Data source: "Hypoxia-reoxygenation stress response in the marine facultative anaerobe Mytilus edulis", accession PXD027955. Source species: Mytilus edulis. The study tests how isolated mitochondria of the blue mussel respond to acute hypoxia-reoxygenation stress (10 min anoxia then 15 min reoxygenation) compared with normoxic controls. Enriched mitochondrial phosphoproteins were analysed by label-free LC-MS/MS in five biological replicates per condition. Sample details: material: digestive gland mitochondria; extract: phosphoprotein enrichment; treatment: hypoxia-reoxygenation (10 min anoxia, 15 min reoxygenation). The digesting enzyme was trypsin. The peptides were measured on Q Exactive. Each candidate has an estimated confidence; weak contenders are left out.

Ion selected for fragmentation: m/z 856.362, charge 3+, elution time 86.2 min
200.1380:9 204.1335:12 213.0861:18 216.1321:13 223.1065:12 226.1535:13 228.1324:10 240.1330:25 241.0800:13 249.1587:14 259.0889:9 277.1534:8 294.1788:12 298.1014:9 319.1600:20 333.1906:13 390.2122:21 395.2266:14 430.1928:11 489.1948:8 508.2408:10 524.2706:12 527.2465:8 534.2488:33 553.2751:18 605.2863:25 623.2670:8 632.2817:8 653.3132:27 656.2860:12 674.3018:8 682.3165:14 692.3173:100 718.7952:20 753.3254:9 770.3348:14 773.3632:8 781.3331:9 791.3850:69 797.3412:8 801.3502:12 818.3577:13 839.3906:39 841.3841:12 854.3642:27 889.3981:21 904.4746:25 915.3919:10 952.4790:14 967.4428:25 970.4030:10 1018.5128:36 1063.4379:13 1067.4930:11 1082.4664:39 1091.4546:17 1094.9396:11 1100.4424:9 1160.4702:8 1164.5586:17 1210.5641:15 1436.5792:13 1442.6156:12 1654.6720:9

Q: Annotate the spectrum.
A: 333.19 = y2, 390.21 = y3, 553.28 = y4, 682.32 = y5, 797.34 = y6, 854.36 = y7, 967.44 = y8, 1082.47 = y9, 1210.56 = y10, 801.35 = y13^2+, 915.39 = y15^2+, 1094.94 = y18^2+, 508.24 = b4, 623.27 = b5, 223.11 = a2

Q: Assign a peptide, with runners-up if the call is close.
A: YSKEDDLDDM[Oxidation]EKDLGDEYGWK
Estimated confidence: high, 99%

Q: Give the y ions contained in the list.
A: y2, y3, y4, y5, y6, y7, y8, y9, y10, y13, y15 and y18.